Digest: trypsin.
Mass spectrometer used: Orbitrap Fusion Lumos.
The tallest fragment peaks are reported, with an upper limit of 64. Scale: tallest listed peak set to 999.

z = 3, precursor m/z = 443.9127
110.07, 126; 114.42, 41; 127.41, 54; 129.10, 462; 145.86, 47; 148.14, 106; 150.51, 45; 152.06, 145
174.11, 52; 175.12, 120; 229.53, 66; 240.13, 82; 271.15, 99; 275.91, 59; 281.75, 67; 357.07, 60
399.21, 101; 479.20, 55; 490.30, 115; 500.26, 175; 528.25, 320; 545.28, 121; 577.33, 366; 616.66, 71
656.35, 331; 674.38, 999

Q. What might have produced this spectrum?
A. RNQEKPSTLTR
Confidence: almost certain

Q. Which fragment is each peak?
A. 175.12 (y1+) | 271.15 (b2+) | 399.21 (b3+) | 490.30 (y4+) | 500.26 (a4+) | 528.25 (b4+) | 577.33 (y5+) | 674.38 (y6+)